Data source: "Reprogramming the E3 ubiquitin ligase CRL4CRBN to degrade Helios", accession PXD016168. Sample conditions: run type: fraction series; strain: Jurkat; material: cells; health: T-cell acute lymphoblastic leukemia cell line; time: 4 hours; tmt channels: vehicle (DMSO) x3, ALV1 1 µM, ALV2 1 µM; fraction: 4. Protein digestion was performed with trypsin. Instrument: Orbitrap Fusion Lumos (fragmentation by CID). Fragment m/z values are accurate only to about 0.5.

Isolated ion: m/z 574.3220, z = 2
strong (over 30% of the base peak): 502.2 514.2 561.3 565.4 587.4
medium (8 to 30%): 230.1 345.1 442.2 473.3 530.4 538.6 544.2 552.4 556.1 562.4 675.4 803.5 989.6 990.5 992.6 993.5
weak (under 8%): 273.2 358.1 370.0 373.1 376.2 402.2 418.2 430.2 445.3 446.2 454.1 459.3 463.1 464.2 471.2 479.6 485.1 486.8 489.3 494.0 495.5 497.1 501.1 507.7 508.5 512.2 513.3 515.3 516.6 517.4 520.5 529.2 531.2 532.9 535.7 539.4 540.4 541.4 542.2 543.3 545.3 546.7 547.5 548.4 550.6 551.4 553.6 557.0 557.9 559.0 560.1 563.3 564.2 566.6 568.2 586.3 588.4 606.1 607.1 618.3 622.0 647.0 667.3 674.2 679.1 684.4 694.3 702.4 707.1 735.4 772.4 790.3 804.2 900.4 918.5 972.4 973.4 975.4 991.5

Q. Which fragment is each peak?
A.
* 376.2 = y1 +K[TMT6plex]
* 473.3 = y2 +P
* 530.4 = y3 +G
* 587.4 = y4 +G
* 702.4 = y5 +D
* 803.5 = y6 +T
* 345.1 = b1 +[TMT6plex]-D
* 446.2 = b2 +T
* 561.3 = b3 +D
* 618.3 = b4 +G
* 675.4 = b5 +G
* 543.3 = b3-18
* 418.2 = a2
* 565.4 = prec-18(2+)
* 531.2 = y3 isotope
* 562.4 = b3 isotope
* 588.4 = y4 isotope

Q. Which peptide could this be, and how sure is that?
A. [TMT6plex]-DTDGGPK[TMT6plex], almost certain, 99%

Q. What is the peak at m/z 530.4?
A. m/z 530.4 is assigned as y3, that is, the last 3 residues (GPK), charge 1+.